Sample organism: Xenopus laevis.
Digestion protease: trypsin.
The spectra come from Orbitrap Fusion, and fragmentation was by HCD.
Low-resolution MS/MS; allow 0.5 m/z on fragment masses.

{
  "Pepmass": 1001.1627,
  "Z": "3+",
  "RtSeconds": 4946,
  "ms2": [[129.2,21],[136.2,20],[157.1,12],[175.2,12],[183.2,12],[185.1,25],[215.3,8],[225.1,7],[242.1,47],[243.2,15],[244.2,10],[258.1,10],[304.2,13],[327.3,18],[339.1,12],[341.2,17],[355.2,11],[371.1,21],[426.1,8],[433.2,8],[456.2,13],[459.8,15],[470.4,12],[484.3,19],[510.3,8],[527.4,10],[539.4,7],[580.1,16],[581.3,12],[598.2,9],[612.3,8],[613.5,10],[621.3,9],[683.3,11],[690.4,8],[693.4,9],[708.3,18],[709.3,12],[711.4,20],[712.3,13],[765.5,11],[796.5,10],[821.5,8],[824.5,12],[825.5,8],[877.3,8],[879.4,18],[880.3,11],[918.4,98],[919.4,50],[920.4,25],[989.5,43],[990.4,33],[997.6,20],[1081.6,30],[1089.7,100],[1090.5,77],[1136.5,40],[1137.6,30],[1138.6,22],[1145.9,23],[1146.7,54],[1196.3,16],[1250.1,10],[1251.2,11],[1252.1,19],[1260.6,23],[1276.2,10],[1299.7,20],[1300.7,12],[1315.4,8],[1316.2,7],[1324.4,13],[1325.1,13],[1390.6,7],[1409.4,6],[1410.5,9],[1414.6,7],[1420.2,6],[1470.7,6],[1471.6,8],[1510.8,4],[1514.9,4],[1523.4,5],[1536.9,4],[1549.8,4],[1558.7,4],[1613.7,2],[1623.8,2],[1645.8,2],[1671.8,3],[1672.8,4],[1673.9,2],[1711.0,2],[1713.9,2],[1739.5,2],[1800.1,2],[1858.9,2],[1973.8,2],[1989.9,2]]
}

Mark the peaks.
immonium Y = 136.2, y(1)-H2O+ or a(2)+ = 157.1, y(1)+ = 175.2, b(2)+ = 185.1, b(3)-NH3+ = 225.1, b(3)+ = 242.1, y(2)+ = 304.2, a(4)+ = 327.3, b(4)+ = 355.2, y(3)+ = 433.2, y(7)++ = 459.8, b(5)+ = 484.3, b(6)+ = 612.3, y(5)-H2O+ = 690.4, b(7)-H2O+ = 693.4, y(5)+ = 708.3, b(7)+ = 711.4, a(8)+ = 796.5, y(6)+ = 821.5, b(8)+ = 824.5, b(8)+ 13C = 825.5, y(7)+ = 918.4, y(7)+ 13C = 919.4, y(8)+ = 989.5, y(8)+ 13C = 990.4, y(17)++ = 997.6, y(19)++ = 1089.7, y(9)+ = 1136.5, y(9)+ 13C = 1137.6, b(24)-H2O++ = 1276.2, y(10)+ = 1299.7, y(10)+ 13C = 1300.7, y(23)++ = 1324.4, y(25)++ = 1409.4, b(26)++ = 1414.6, y(12)+ = 1470.7, y(14)+ = 1671.8

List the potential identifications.
LAGLEQVIPSHGQNSGNYFAPIQFEER
Match probability: 0.99

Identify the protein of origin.
Eukaryotic Translation initiation factor 4E transporter isoform X1 (eif4enif1.L, A0A8J0VDB7), residues 361 to 387 (not unique: other genes encoding it, 2).

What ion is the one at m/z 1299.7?
At m/z 1299.7: y(10)+, corresponding to the last 10 residues (YFAPIQFEER), charge 1+.